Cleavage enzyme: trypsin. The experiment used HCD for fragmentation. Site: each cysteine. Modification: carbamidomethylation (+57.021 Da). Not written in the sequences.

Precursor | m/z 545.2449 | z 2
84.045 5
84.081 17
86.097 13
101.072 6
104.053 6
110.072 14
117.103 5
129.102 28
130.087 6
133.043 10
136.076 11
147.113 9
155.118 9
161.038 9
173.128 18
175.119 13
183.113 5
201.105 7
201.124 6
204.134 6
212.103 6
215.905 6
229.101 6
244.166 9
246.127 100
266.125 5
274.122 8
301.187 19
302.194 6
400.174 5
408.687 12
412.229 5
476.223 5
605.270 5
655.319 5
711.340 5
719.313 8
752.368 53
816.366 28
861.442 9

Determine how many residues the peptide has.
It contains 9 residues.

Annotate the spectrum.
175.119 y1 +R, 476.223 y4 +GM[Oxidation]P, 605.270 y5 +E, 719.313 y6 +N, 816.366 y7 +P, 408.687 y7++, 274.122 b2 +CI, 412.229 y4-CH4SO, 655.319 y6-CH4SO, 752.368 y7-CH4SO, 400.174 y7-NH3++, 133.043 a1, 246.127 a2, 212.103 PN internal, 84.045 E-H2O immonium, 86.097 L/I immonium, 104.053 M immonium

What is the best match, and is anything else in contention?
CIPNEGM[Oxidation]PR (confidence 99%)

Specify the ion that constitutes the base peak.
mz=246.127; ion=a2; description=the first 2 residues (CI), charge 1+, minus CO

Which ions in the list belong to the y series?
y1, y4, y5, y6 and y7.

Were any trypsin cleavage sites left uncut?
No missed sites.